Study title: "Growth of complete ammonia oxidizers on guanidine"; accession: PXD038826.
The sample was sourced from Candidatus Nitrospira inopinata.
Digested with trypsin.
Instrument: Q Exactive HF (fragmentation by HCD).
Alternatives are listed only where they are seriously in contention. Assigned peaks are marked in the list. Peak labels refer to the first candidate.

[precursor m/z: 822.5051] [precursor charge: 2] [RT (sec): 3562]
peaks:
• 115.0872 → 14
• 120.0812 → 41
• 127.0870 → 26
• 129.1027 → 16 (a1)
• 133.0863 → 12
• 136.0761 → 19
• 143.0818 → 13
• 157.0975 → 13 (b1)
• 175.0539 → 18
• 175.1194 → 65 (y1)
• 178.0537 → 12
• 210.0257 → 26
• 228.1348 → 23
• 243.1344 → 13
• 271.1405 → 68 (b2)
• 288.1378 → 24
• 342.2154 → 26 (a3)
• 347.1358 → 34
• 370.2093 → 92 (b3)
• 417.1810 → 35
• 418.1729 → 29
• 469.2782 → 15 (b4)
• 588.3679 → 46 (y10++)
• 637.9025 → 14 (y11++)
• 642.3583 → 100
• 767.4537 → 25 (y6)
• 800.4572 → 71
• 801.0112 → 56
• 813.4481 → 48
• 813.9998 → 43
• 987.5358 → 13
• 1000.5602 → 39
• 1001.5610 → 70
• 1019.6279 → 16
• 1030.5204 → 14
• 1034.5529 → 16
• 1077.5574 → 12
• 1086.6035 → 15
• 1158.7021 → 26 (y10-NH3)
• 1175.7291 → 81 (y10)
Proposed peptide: (carb)-LNVVPIVVPPLRER
Estimated probability: 40%
Observed mass: 1642.996 Da